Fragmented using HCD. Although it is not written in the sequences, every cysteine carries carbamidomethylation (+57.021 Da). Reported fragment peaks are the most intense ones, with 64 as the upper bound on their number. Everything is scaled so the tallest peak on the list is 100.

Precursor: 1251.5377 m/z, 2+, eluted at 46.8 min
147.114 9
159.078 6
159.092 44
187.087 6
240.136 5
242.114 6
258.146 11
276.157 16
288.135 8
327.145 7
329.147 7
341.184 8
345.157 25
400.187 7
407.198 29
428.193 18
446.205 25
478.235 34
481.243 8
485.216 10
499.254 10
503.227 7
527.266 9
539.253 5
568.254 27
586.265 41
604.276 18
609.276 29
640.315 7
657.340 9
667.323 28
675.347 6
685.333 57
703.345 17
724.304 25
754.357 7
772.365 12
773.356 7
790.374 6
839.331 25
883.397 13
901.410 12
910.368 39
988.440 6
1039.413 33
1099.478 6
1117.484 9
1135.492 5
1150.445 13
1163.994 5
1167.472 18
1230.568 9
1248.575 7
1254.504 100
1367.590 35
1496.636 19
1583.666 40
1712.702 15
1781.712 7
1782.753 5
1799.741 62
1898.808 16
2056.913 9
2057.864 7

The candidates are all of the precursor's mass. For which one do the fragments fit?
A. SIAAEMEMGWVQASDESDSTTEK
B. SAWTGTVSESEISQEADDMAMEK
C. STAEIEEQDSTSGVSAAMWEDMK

B.

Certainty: 99%
Peak assignments: 147.114: y1; 159.078: b2; 159.092: immonium W; 258.146: y2-H2O; 276.157: y2; 288.135: int. WT; 327.145: b3-H2O; 329.147: int. QEA; 345.157: b3; 407.198: y3; 428.193: b4-H2O; 446.205: b4; 478.235: y4; 485.216: b5-H2O; 503.227: b5; 586.265: b6-H2O; 604.276: b6; 609.276: y5; 675.347: a7; 685.333: b7-H2O; 703.345: b7; 724.304: y6; 772.365: b8-H2O; 790.374: b8; 839.331: y7; 901.410: b9-H2O; 910.368: y8; 988.440: b10-H2O; 1039.413: y9; 1117.484: b11-H2O; 1135.492: b11; 1150.445: y10-NH3; 1163.994: y21-NH3(2+); 1167.472: y10; 1230.568: b12-H2O; 1248.575: b12; 1254.504: y11; 1367.590: y12; 1496.636: y13; 1583.666: y14; 1712.702: y15; 1799.741: y16; 1898.808: y17